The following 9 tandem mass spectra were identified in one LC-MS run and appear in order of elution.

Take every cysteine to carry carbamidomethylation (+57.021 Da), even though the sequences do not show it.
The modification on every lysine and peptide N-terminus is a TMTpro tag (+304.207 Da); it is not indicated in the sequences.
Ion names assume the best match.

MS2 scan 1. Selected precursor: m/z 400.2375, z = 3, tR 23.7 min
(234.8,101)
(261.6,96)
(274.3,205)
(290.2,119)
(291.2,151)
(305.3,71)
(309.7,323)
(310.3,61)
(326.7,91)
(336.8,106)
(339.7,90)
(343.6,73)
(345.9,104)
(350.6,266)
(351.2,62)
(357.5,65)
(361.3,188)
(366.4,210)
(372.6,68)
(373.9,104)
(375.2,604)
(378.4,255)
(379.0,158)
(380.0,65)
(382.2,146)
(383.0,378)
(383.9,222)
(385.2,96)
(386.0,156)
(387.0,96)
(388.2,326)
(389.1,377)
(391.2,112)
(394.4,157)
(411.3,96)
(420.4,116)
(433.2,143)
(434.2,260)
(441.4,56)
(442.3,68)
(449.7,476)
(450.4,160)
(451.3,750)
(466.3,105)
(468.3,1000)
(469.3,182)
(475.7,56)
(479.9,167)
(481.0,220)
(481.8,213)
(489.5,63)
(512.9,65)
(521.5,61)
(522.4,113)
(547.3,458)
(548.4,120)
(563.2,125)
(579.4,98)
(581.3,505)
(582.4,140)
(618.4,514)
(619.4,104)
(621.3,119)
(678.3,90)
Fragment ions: [(468.3, "y4"), (618.4, "b3"), (581.3, "y5"), (547.3, "b2"), (366.4, "b4^2"), (274.3, "y2 or b2^2"), (469.3, "y4 13C"), (291.2, "y5^2"), (433.2, "b1"), (582.4, "y5 13C"), (548.4, "b2 13C"), (619.4, "b3 13C"), (234.8, "y4^2"), (411.3, "y3"), (326.7, "y6^2"), (512.9, "b7^2")]
Candidate sequences:
#1 QNALGHVR [confident]
Molecular formula: C45[13C]7H88N16[15N]2O14; Calculated monoisotopic mass: 1197.6903 Da; Cleavages seen: 6 of 7; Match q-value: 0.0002; Measured neutral mass: 1197.691 Da

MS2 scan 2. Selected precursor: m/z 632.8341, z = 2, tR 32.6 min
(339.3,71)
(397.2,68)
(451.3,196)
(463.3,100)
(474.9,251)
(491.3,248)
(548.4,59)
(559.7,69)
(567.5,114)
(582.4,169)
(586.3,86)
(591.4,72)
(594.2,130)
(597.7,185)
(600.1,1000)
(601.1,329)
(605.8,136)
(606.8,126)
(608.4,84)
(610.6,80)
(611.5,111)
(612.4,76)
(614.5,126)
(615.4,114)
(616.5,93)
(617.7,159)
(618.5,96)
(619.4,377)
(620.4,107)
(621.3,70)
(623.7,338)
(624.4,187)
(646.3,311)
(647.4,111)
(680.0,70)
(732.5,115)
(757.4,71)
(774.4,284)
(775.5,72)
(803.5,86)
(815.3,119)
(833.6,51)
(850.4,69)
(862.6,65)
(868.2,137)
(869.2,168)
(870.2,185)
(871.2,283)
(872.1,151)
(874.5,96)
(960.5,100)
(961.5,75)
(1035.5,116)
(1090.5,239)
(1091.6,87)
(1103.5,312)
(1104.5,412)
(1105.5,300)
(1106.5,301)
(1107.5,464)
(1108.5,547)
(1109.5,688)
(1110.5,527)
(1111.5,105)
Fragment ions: [(619.4, "b2"), (623.7, "parent-H2O^2"), (646.3, "y6"), (774.4, "y7"), (491.3, "b1"), (1090.5, "b7"), (647.4, "y6 13C"), (620.4, "b2 13C"), (463.3, "a1"), (874.5, "b5"), (1091.6, "b7 13C"), (803.5, "b4"), (961.5, "b6"), (591.4, "a2"), (757.4, "y7-NH3")]
Candidate sequences:
#1 WQPSASER [confident]
Molecular formula: C49[13C]7H86N14[15N]2O17; Calculated monoisotopic mass: 1263.6532 Da; Cleavages seen: 6 of 7; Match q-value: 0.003; Measured neutral mass: 1263.654 Da

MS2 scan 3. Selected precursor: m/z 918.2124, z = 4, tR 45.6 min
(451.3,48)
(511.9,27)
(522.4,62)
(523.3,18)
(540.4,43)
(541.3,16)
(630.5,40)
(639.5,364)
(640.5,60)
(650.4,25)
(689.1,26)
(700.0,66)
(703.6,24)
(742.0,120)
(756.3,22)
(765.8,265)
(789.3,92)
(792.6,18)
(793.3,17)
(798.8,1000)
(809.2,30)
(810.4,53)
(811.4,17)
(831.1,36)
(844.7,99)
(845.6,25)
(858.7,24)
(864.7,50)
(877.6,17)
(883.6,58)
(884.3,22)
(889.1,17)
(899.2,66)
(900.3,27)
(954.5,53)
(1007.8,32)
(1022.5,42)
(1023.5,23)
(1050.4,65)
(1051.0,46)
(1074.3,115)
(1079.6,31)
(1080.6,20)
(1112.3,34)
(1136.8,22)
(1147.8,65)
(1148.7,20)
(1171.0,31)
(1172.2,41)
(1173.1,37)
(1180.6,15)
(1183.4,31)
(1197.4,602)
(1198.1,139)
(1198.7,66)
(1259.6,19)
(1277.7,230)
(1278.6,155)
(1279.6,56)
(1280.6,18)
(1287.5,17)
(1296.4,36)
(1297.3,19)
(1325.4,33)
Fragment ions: [(798.8, "b17^3"), (1197.4, "b17^2"), (639.5, "y9^2"), (765.8, "b16^3"), (1277.7, "y9"), (1278.6, "y9 13C"), (742.0, "b15^3"), (1074.3, "b25^3"), (844.7, "b10^2"), (700.0, "b7^2"), (1147.8, "b16^2"), (522.4, "y2"), (810.4, "y4"), (1022.5, "y6"), (1296.4, "b19^2"), (1112.3, "b15^2"), (1079.6, "y7"), (650.4, "y3"), (1080.6, "y7 13C"), (523.3, "y2 13C"), (811.4, "y4 13C")]
Candidate sequences:
#1 SSEKNEDFAAHPGEDAVPTGPDCQAK [confident]
Molecular formula: C138[13C]21H248N36[15N]6O54S; Calculated monoisotopic mass: 3668.8198 Da; Cleavages seen: 11 of 25; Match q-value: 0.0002; Measured neutral mass: 3668.820 Da

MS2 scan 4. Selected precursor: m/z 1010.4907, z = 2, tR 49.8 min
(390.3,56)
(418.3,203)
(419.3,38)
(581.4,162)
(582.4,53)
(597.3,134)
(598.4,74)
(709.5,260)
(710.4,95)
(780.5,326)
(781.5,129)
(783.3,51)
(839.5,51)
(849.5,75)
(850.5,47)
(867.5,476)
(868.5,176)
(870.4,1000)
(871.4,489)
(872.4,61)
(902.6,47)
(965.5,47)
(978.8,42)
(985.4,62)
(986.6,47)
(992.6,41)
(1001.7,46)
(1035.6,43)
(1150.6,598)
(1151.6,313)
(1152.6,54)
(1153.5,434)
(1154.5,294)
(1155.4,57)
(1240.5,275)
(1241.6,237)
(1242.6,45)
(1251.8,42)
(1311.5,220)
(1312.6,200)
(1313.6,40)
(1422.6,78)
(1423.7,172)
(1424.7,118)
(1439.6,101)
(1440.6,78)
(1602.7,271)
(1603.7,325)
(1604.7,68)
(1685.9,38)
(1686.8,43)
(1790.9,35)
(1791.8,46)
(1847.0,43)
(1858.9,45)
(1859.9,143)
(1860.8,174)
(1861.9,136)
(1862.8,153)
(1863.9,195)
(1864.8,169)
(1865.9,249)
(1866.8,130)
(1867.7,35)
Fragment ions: [(870.4, "y7"), (1150.6, "b8"), (871.4, "y7 13C"), (867.5, "b5"), (1153.5, "y10"), (780.5, "b4"), (1603.7, "y14 13C"), (1151.6, "b8 13C"), (1154.5, "y10 13C"), (1240.5, "y11"), (1602.7, "y14"), (709.5, "b3"), (1241.6, "y11 13C"), (1311.5, "y12"), (418.3, "b1"), (1312.6, "y12 13C"), (868.5, "b5 13C"), (1423.7, "b11"), (581.4, "b2"), (597.3, "y4"), (781.5, "b4 13C"), (1424.7, "b11 13C"), (1439.6, "y13"), (710.4, "b3 13C"), (1440.6, "y13 13C"), (1422.6, "y13-NH3"), (849.5, "b5-H2O"), (985.4, "y8"), (390.3, "a1"), (582.4, "b2 13C"), (839.5, "a5"), (783.3, "y6"), (1001.7, "parent-H2O^2"), (1035.6, "b7"), (1686.8, "b13 13C"), (419.3, "b1 13C"), (1685.9, "b13")]
Candidate sequences:
#1 LYQASPADSGEYVCR [confident]
Molecular formula: C81[13C]7H135N21[15N]2O29S; Calculated monoisotopic mass: 2018.9692 Da; Cleavages seen: 10 of 14; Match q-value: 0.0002; Measured neutral mass: 2018.967 Da

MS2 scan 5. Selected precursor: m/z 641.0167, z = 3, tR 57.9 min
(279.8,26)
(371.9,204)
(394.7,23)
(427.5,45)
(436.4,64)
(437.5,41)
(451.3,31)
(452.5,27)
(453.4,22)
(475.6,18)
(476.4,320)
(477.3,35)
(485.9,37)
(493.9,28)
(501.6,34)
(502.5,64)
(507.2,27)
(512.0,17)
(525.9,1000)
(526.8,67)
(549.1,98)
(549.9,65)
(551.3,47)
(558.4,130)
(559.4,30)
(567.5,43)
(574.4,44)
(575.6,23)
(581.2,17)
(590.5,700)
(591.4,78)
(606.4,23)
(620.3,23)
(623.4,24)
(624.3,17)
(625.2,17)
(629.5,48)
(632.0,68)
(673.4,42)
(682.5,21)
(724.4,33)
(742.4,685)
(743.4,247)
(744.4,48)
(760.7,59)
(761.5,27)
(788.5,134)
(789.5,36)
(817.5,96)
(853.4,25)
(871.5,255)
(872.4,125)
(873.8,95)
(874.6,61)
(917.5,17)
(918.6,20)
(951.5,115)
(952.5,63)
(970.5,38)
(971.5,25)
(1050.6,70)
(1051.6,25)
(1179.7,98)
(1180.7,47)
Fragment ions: [(525.9, "b7^2"), (590.5, "b8^2"), (742.4, "y7"), (476.4, "b6^2"), (871.5, "y8"), (743.4, "y7 13C"), (371.9, "y7^2"), (788.5, "b5"), (558.4, "y5"), (872.4, "y8 13C"), (951.5, "b6"), (1179.7, "b8"), (873.8, "b14^2"), (1050.6, "b7"), (436.4, "y8^2"), (1180.7, "b8 13C"), (574.4, "b3"), (567.5, "y10^2"), (673.4, "b4"), (970.5, "y9"), (485.9, "y9^2"), (789.5, "b5 13C"), (559.4, "y5 13C"), (971.5, "y9 13C"), (853.4, "y8-H2O"), (1051.6, "b7 13C"), (682.5, "b10^2")]
Candidate sequences:
#1 VAVVDYVEPSPQGTR [confident]
Molecular formula: C79[13C]7H138N20[15N]2O27; Calculated monoisotopic mass: 1920.0277 Da; Cleavages seen: 8 of 14; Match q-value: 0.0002; Measured neutral mass: 1920.028 Da

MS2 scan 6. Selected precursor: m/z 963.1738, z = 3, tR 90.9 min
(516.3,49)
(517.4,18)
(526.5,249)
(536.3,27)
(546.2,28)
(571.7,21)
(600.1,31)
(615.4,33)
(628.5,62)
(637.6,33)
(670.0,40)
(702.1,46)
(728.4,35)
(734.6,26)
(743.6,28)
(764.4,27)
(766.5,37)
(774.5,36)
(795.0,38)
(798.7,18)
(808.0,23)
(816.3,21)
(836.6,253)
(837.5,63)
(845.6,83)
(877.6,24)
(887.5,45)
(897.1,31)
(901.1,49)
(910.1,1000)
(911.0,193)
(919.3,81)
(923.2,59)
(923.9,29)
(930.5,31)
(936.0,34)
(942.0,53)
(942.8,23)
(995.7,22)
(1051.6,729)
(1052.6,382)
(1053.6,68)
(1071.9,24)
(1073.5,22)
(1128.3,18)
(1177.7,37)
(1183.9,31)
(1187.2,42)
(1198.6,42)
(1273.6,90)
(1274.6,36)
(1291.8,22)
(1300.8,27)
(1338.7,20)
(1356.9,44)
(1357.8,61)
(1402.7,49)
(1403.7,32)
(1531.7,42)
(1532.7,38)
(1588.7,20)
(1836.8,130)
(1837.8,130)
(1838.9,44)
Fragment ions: [(910.1, "b14-H2O^2"), (1051.6, "y9"), (1052.6, "y9 13C"), (836.6, "b13-H2O^2"), (526.5, "y9^2"), (1837.8, "b14 13C"), (1836.8, "b14"), (1273.6, "b9"), (845.6, "b13^2"), (919.3, "b14^2"), (516.3, "y4"), (1402.7, "b10"), (887.5, "b5"), (1198.6, "y10"), (1531.7, "b11"), (1532.7, "b11 13C"), (795.0, "b12^2"), (766.5, "b11^2"), (774.5, "b4"), (1274.6, "b9 13C"), (728.4, "y6"), (615.4, "y5"), (1403.7, "b10 13C"), (546.2, "b2"), (1300.8, "b21^2"), (808.0, "y14^2"), (1073.5, "b7"), (1588.7, "b12"), (1338.7, "y12-H2O"), (517.4, "y4 13C")]
Candidate sequences:
#1 QLNNLADSIEEGTM(ox)PPELVEVIR [confident]
Molecular formula: C118[13C]7H208N30[15N]2O43S; Calculated monoisotopic mass: 2886.4969 Da; Cleavages seen: 14 of 22; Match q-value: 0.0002; Measured neutral mass: 2886.500 Da

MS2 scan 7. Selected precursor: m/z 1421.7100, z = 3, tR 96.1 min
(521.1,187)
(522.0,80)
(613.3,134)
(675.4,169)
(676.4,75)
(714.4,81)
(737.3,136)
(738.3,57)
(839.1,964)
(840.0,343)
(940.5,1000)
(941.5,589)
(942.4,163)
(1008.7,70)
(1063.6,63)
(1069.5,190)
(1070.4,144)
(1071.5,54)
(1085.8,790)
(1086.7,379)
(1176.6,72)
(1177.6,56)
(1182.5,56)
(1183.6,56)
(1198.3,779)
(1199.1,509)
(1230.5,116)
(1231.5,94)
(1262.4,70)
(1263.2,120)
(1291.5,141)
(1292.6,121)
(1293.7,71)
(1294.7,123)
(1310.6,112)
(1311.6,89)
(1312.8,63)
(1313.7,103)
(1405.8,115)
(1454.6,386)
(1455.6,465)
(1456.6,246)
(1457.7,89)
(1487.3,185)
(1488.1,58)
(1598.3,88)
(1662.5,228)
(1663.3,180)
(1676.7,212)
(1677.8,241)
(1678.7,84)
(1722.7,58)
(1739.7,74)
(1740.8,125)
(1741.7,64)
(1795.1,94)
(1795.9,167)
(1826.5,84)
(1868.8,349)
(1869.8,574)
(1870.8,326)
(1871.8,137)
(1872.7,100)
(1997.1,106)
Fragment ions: [(940.5, "y8"), (839.1, "y16^2"), (1085.8, "y21^2"), (1198.3, "y23^2"), (941.5, "y8 13C"), (1454.6, "b11"), (1868.8, "b15"), (1677.8, "y16 13C"), (1662.5, "b30^2"), (1676.7, "y16"), (1069.5, "y9"), (675.4, "b4"), (1070.4, "y9 13C"), (1291.5, "b10"), (613.3, "y5"), (1310.6, "y12"), (1795.1, "y34^2"), (1311.6, "y12 13C"), (714.4, "y6"), (676.4, "b4 13C"), (1739.7, "b14"), (1176.6, "b9"), (1008.7, "y19^2"), (1262.4, "y24^2"), (1063.6, "b8"), (1177.6, "b9 13C"), (1182.5, "y10")]
Candidate sequences:
#1 GLAEPGSFLDYPSTEPQPGPELPPGDGALEPETPMLPR [fairly confident]
Molecular formula: C185[13C]7H293N43[15N]2O62S; Calculated monoisotopic mass: 4262.1054 Da; Cleavages seen: 16 of 37; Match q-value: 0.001; Measured neutral mass: 4262.108 Da

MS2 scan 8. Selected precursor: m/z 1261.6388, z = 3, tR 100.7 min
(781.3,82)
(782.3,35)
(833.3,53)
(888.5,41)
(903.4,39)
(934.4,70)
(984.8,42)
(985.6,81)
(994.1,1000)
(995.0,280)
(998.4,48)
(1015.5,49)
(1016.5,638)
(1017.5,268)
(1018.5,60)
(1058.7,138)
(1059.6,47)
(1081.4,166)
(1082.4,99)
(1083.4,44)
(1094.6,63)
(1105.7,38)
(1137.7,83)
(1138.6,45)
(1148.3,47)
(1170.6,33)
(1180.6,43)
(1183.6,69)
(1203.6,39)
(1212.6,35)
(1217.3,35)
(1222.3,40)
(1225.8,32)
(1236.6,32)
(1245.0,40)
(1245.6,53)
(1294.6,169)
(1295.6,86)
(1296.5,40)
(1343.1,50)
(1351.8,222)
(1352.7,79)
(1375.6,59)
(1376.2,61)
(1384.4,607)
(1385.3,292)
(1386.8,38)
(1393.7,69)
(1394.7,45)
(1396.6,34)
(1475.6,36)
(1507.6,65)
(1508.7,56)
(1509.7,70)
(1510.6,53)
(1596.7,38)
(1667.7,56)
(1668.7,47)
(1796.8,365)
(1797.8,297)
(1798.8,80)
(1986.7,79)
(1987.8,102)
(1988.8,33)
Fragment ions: [(994.1, "y18^2"), (1016.5, "b7"), (1384.4, "y26^2"), (1796.8, "b15"), (1797.8, "b15 13C"), (1017.5, "b7 13C"), (1351.8, "b24^2"), (1294.6, "y11"), (1081.4, "y9"), (1058.7, "y19^2"), (1082.4, "y9 13C"), (1295.6, "y11 13C"), (1137.7, "y21^2"), (1509.7, "b12"), (934.4, "y8"), (1393.7, "y12"), (1507.6, "y13"), (1667.7, "b14"), (1508.7, "y13 13C"), (1510.6, "b12 13C"), (833.3, "y7"), (998.4, "b7-H2O"), (1668.7, "b14 13C"), (1394.7, "y12 13C"), (1180.6, "y10"), (903.4, "b6"), (1596.7, "b13"), (1396.6, "b11"), (1170.6, "b9")]
Candidate sequences:
#1 LGPDDTLPGPELSAEPDGPLNVNVFTSAEELER [fairly confident]
Molecular formula: C159[13C]7H261N39[15N]2O59; Calculated monoisotopic mass: 3781.8859 Da; Cleavages seen: 15 of 32; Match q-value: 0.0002; Measured neutral mass: 3781.895 Da

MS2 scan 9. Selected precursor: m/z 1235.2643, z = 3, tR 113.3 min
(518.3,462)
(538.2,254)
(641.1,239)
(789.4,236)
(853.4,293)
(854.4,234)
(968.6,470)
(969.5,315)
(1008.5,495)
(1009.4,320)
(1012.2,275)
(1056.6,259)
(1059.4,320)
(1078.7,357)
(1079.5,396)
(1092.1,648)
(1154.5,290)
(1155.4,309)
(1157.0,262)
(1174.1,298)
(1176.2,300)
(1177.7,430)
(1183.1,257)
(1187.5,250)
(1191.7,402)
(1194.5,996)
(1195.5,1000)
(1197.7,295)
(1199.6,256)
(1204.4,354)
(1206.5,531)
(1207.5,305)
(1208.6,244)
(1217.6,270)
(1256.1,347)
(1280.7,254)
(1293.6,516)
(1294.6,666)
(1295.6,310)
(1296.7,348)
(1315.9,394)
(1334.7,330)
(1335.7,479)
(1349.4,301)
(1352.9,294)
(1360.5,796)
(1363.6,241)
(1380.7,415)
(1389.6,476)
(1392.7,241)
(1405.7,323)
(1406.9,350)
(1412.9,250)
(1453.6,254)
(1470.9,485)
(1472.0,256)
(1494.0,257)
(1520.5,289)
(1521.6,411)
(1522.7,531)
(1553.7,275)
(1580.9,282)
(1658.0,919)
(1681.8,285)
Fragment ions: [(1194.5, "y9"), (1092.1, "b18^2"), (1206.5, "b20^2"), (1293.6, "y10"), (1008.5, "y8"), (968.6, "y16^2"), (518.3, "b2"), (1521.6, "y12"), (1256.1, "b21^2"), (1334.7, "b10"), (1405.7, "b11 or b23^2"), (1009.4, "y8 13C"), (1157.0, "b19^2"), (538.2, "y4"), (1392.7, "y11")]
Candidate sequences:
#1 NVPGIDSAYLAM(ox)DTEEGVEVVWNEVQFSER [fairly confident]
Molecular formula: C156[13C]7H248N38[15N]2O56S; Calculated monoisotopic mass: 3702.7684 Da; Cleavages seen: 9 of 29; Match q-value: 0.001; Measured neutral mass: 3702.771 Da

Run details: Taxonomy: Homo sapiens. The sample: material: retina (macular punch inferior to fovea); mixed in multiplex: post-mortem interval 12 h and 18 h, 7 donors; fraction: high pH fraction 21% acetonitrile. Proteolysis: trypsin. How were the spectra acquired? On Orbitrap Eclipse, using CID. Fragment tolerance: 0.5 m/z.